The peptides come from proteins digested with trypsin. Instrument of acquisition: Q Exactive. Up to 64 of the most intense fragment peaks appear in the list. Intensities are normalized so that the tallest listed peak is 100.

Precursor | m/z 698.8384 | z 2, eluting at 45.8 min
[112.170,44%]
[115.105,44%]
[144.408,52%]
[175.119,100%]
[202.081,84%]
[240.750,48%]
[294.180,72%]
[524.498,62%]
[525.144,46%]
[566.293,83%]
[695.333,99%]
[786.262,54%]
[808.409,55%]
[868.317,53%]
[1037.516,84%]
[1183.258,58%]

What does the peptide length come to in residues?
A total of 12 residues.

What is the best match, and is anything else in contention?
NSGTTQLEVYER, high, 99%

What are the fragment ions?
175.119 y1, 202.081 b2, 566.293 y4, 695.333 y5, 808.409 y6, 1037.516 y8

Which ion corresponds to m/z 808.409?
The annotation at m/z 808.409 is y6, which stands for the last 6 residues (LEVYER), charge 1+.

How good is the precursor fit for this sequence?
The expected m/z is 698.8388, making the error -0.6 ppm.